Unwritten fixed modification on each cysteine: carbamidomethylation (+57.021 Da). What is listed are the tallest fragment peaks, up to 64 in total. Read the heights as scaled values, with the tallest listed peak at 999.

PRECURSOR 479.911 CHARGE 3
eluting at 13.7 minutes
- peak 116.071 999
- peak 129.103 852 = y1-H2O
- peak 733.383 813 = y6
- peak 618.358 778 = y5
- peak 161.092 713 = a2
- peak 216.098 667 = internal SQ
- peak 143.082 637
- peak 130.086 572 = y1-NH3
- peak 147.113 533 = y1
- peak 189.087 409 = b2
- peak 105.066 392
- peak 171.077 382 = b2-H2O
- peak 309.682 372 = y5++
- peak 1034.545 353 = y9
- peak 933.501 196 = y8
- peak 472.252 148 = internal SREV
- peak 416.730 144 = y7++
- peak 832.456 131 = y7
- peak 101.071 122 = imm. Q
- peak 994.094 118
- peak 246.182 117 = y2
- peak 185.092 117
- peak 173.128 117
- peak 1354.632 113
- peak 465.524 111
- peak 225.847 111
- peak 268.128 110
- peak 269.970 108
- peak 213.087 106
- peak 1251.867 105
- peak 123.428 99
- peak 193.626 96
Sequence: STSQTTVDSREVK (prob. 99%)
Elemental formula: C57H100N18O25 | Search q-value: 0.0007 | Protein's organism: Mus musculus | Neutral mass: 1436.711 Da | Stretches of unproven order: S1-T2, S3-Q4, S9-E11

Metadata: The sample originates from Mus musculus. Sample conditions: fraction: SAX fraction pH 11. The protease here was trypsin. The data were collected using HCD fragmentation.